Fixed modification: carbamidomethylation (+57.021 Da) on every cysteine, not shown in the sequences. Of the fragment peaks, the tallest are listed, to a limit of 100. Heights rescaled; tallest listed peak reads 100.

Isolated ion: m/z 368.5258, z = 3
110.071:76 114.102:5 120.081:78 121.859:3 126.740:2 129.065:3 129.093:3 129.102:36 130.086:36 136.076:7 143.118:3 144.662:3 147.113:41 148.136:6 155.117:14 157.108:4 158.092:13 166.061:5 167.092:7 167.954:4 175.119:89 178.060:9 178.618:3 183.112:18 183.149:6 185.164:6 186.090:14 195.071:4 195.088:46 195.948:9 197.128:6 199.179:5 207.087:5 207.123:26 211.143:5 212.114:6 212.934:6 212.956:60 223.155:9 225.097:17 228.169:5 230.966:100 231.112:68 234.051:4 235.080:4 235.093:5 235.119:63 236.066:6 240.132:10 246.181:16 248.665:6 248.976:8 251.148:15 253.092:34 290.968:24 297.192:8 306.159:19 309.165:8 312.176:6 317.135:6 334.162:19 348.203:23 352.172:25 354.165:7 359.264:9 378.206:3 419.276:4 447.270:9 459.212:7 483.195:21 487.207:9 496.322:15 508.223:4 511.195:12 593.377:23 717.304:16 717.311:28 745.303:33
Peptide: [-17.0265]-QFDHPHIVK [very high, 99%]
Calculated mass: 1102.5560 Da; Matched intensity: 40%; Bonds covered: 5 of 8; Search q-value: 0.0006; Measured neutral mass: 1102.556 Da; Residues whose order the peaks leave open: Q1-H4
Fragment ions: 110.071 -> H immonium; 120.081 -> F immonium; 129.102 -> y1-H2O; 130.086 -> y1-NH3; 147.113 -> y1; 228.169 -> y2-H2O; 231.112 -> a2; 246.181 -> y2; 248.665 -> y4^2; 297.192 -> y5^2; 348.203 -> int. PHI; 359.264 -> y3; 447.270 -> int. PHIV; 483.195 -> a4; 487.207 -> int. DHPH; 496.322 -> y4; 511.195 -> b4; 593.377 -> y5; 717.311 -> a6; 745.303 -> b6

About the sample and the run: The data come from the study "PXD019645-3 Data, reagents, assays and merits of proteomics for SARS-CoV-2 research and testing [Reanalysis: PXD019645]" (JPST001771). The study provides deep proteomes of cell line models used in SARS-CoV-2 research (Calu-3, Caco-2, ACE2-transfected A549, Vero E6) and follows proteome changes upon SARS-CoV-2 infection of Vero E6 cells. It also builds spectral libraries for DIA and PRM assays of viral proteins. Sample details: material: cells. Digestion enzyme: trypsin. Data were collected on Orbitrap Fusion Lumos.